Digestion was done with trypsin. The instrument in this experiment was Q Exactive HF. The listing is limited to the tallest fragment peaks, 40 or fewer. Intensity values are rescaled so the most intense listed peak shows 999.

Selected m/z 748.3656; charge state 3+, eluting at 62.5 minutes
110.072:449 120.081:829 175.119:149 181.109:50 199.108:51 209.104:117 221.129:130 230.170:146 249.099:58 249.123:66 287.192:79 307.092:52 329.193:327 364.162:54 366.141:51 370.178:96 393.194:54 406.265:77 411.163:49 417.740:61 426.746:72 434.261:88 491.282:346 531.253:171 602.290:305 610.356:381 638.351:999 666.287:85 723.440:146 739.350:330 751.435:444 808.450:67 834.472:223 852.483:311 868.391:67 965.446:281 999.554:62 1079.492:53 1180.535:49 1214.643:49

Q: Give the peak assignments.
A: y1 +R (175.119); y3 +AM[Oxidation] (393.194); y6 +ASD (666.287); b1 +[TMT6plex]-G (287.192); b2 +F (434.261); b3 +G (491.282); b4 +F (638.351); b5 +I (751.435); b6 +T (852.483); b7 +F (999.554); b9 +TN (1214.643); y3-CH4SO (329.193); y5-CH4SO (531.253); y6-CH4SO (602.290); y7-CH4SO (739.350); y9-CH4SO (965.446); y10-CH4SO (1079.492); y11-CH4SO (1180.535); y15-NH3++ (868.391); b6-H2O (834.472); a2 (406.265); a4 (610.356); a5 (723.440); internal HA-CO (181.109); internal HA (209.104); internal TF-CO (221.129); internal TF (249.123); internal PEH (364.162); internal HASD (411.163); Imm-H (110.072); Imm-F (120.081); intact tag (230.170)

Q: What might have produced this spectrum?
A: [TMT6plex]-GFGFITFTNPEHASDAM[Oxidation]R
Estimated probability: 99%